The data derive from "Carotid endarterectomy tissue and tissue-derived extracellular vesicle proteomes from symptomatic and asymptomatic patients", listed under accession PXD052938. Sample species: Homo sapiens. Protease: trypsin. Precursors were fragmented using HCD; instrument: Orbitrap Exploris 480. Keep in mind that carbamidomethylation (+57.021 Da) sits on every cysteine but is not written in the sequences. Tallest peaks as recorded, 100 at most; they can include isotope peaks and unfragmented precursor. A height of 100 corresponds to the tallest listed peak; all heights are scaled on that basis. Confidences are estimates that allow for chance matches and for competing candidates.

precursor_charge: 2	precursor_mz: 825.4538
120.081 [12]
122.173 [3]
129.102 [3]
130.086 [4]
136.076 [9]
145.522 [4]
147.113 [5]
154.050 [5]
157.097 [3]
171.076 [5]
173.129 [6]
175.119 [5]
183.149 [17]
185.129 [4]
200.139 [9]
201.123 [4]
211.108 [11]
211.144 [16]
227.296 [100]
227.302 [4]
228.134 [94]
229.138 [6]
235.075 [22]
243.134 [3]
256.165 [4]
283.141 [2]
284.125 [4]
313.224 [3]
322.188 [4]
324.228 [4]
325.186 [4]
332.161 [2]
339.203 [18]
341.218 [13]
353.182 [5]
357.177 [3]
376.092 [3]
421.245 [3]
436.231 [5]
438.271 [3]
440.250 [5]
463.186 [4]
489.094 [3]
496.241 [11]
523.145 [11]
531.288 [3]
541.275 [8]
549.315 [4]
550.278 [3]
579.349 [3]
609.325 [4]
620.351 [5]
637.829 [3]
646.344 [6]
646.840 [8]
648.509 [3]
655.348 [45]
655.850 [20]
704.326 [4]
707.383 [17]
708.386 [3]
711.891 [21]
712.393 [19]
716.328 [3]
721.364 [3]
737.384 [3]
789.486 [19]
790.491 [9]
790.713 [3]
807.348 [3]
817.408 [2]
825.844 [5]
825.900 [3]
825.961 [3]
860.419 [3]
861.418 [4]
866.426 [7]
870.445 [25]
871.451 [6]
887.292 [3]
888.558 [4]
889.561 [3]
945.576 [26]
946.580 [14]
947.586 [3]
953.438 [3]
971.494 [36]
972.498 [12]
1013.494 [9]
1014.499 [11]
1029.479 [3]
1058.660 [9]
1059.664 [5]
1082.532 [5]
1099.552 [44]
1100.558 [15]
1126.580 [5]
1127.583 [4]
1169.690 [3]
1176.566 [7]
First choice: INLPIQTYSALNFR
Confidence in the match: very strong
Modified residues: none
Formula: C76H120N20O21
Error: -0.4 ppm
Bond coverage: 12 of 13
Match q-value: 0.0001
From protein: Desmin (DES, P17661)
Observed mass: 1648.893 Da
Order taken from the database: I1-N2
Matched peaks:
120.081  Imm-F
136.076  Imm-Y
175.119  y1
183.149  internal LP-CO
185.129  internal AL
200.139  a2
211.108  b2-NH3
211.144  internal LP
228.134  b2
229.138  b2 iso1
313.224  a3
322.188  y2
324.228  internal LPI
325.186  internal NLP
339.203  internal PIQ
341.218  b3
421.245  b4-NH3
436.231  y3
438.271  b4
440.250  internal PIQT
541.275  y9-H2O^2+
549.315  y4
550.278  y9^2+
620.351  y5
646.344  y11-H2O^2+
646.840  y11-NH3^2+
655.348  y11^2+
655.850  y11^2+ iso1
707.383  y6
708.386  y6 iso1
711.891  y12^2+
712.393  y12^2+ iso1
870.445  y7
871.451  y7 iso1
971.494  y8
972.498  y8 iso1
1082.532  y9-NH3
1099.552  y9
1100.558  y9 iso1